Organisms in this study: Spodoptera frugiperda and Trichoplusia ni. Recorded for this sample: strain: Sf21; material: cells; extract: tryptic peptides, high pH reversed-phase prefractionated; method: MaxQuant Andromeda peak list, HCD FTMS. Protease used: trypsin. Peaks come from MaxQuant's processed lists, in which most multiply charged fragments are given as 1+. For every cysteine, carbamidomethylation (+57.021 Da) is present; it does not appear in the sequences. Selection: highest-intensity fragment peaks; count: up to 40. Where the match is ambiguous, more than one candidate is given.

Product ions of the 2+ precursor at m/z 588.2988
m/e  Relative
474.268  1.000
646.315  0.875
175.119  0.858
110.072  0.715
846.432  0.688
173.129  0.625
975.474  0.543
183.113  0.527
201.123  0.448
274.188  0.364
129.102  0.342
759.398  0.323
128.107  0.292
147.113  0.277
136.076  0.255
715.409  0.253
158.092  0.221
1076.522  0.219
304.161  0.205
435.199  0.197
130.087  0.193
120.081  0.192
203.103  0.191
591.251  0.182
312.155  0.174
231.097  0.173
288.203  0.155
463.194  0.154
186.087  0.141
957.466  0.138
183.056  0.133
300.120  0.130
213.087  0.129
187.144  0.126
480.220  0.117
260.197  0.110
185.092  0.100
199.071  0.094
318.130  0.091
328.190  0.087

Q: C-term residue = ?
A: Arginine, symbol R.

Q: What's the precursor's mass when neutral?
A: 1174.583 Da, found by subtracting 1.00728 from the m/z and multiplying the difference by 2.

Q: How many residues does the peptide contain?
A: The peptide is 11 residues long.

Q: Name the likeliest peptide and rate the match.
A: VTESLGDGLER - 0.99

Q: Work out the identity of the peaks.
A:
ion	m/z
y1-NH3	158.092
a2	173.129
y1	175.119
b2-H2O	183.113
b2	201.123
internal TE-CO	203.103
internal TE-H2O	213.087
internal TE	231.097
internal TES-H2O	300.120
y2	304.161
b3-H2O	312.155
internal TES	318.130
y4	474.268
y6	646.315
y7	759.398
y8	846.432
y9-H2O	957.466
y9	975.474
y10	1076.522

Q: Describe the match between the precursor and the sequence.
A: Theoretical m/z 588.2988; mass error +0.1 ppm.

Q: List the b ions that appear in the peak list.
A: b2.

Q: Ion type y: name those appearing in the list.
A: y1, y2, y4, y6, y7, y8, y9 and y10.

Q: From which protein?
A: LOW QUALITY PROTEIN: intermembrane lipid transfer protein Vps13D (LOC118266791, A0A9R0F3J5, Spodoptera frugiperda), residues 3954 to 3964 (shared; other genes: 2).